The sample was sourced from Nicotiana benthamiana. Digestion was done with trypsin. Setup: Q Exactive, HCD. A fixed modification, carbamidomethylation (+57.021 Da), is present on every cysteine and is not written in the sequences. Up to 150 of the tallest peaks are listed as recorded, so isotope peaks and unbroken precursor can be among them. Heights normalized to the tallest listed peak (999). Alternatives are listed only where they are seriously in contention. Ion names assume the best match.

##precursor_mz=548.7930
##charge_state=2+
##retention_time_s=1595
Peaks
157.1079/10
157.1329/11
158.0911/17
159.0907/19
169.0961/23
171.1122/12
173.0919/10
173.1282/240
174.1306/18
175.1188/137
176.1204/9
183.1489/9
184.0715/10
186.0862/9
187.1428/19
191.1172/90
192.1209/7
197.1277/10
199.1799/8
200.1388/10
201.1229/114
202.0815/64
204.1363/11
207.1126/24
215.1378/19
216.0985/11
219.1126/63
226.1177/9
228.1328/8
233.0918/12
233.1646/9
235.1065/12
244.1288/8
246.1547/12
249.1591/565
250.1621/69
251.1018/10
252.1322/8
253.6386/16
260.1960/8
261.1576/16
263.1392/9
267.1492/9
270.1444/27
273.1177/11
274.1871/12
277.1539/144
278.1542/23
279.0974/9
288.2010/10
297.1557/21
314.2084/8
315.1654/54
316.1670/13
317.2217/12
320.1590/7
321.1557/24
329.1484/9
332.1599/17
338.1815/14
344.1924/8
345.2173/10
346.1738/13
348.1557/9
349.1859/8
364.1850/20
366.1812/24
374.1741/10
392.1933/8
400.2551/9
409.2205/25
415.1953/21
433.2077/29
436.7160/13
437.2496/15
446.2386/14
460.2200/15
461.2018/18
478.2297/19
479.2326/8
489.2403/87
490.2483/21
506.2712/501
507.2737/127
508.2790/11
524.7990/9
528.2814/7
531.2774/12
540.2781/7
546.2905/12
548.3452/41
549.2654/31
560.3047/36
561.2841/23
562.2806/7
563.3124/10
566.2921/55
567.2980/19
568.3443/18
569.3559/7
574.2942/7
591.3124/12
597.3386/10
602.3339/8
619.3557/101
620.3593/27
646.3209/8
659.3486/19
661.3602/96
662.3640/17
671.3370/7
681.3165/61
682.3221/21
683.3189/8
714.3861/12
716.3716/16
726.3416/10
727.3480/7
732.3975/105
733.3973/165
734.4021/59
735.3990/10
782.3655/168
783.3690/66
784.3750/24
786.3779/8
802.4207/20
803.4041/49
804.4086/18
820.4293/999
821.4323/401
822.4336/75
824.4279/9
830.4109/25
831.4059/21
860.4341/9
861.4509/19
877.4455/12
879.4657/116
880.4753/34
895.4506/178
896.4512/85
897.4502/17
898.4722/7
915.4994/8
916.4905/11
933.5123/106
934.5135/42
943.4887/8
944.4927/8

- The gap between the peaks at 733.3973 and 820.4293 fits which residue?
  Spacing 87.0320 -> serine (S), residue mass 87.0320.

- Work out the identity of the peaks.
    260.1960 y2 +LK
  506.2712 y4 +MD
  253.6386 y4++
  619.3557 y5 +I
  733.3973 y6 +N
  820.4293 y7 +S
  933.5123 y8 +L
  277.1539 b2 +YL
  364.1850 b3 +S
  478.2297 b4 +N
  591.3124 b5 +I
  489.2403 y4-NH3
  602.3339 y5-NH3
  716.3716 y6-NH3
  802.4207 y7-H2O
  803.4041 y7-NH3
  915.4994 y8-H2O
  916.4905 y8-NH3
  346.1738 b3-H2O
  460.2200 b4-H2O
  461.2018 b4-NH3
  574.2942 b5-NH3
  249.1591 a2
  540.2781 precursor-NH3++
  173.1282 internal-LS-CO
  184.0715 internal-SN-H2O
  201.1229 internal-LS
  202.0815 internal-SN
  297.1557 internal-LSN-H2O
  315.1654 internal-LSN
  174.1306 internal-LS-CO isotope
  250.1621 a2 isotope
  278.1542 b2 isotope
  316.1670 internal-LSN isotope
  479.2326 b4 isotope
  490.2483 y4-NH3 isotope
  507.2737 y4 isotope
  508.2790 y4 2nd isotope
  620.3593 y5 isotope
  734.4021 y6 isotope
  735.3990 y6 2nd isotope
  804.4086 y7-NH3 isotope
  821.4323 y7 isotope
  822.4336 y7 2nd isotope
  934.5135 y8 isotope

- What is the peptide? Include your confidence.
  YLSNIMDLK [highly likely]

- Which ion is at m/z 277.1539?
  m/z 277.1539 is b2: the first 2 residues (YL), charge 1+.